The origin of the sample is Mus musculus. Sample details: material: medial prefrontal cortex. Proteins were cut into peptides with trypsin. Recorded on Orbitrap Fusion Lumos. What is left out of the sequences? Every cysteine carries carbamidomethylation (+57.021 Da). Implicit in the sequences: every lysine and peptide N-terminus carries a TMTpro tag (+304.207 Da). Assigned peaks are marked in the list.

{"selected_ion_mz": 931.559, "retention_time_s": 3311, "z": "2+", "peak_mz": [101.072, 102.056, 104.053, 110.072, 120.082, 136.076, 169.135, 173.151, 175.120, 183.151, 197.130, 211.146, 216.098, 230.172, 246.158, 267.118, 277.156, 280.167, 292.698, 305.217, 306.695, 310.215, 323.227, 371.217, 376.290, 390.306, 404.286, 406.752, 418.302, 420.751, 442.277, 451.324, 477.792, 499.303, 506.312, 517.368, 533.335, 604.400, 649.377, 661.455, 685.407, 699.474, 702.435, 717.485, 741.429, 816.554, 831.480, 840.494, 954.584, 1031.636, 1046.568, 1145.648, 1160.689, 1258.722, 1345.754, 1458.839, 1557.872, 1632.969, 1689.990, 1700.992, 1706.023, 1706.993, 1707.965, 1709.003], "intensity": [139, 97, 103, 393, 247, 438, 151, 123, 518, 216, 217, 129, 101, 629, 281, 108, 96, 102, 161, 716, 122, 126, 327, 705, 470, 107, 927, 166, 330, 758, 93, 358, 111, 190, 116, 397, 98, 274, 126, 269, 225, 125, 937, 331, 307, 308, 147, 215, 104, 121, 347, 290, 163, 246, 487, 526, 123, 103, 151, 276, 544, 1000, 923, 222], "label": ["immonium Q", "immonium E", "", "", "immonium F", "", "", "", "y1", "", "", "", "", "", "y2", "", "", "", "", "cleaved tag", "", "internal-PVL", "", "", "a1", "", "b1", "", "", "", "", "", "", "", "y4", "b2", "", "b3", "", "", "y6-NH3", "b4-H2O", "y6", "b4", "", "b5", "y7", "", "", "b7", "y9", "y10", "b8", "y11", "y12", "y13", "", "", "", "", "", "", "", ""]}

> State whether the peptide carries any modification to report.
No, nothing to report.

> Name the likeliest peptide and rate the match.
VISLVSQEPVLFAR
Conf.: 99%

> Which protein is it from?
ABC-type oligopeptide transporter ABCB9 (Abcb9, Q9JJ59), residues 577 to 590.

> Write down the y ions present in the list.
y1, y2, y4, y6, y7, y9, y10, y11, y12 and y13.

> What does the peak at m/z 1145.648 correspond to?
The peak at m/z 1145.648 belongs to y10, i.e. the last 10 residues (VSQEPVLFAR), charge 1+.